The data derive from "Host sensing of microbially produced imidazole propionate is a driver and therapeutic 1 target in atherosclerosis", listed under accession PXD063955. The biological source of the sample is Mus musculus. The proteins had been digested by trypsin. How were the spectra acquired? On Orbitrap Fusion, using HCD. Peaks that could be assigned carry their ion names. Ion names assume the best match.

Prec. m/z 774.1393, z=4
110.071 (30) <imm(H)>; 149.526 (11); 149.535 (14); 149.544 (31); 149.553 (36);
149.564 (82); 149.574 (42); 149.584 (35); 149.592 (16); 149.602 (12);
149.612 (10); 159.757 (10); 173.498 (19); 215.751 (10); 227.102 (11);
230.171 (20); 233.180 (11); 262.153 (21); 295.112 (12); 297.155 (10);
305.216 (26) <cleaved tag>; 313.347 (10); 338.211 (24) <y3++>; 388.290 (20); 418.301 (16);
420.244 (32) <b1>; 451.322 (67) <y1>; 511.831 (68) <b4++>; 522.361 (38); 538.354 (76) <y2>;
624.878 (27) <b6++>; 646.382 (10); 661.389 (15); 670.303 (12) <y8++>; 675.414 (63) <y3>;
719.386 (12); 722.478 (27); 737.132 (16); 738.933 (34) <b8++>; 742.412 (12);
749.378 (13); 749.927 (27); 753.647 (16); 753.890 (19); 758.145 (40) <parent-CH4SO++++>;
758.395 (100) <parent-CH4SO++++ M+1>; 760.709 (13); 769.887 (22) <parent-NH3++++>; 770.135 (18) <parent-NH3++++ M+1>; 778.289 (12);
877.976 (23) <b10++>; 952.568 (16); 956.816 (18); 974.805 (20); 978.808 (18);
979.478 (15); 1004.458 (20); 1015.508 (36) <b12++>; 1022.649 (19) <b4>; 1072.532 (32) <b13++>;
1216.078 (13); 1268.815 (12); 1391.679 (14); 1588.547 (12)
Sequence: (tmtpro)-DIGK(tmtpro)PEVEYDC(cam)DNM(ox)QHSK(tmtpro)
Reliability: 99%
Precursor mass error: -2.7 ppm; Explained intensity: 47%; From protein: E3 ubiquitin-protein ligase TRIM33 (Trim33, Q99PP7); Position in protein: 948-965; Protein's organism: Mus musculus; Stretches of unproven order: I2-K4, P5-E6, V7-E8, Y9-D10, C11-D12, M14-Q15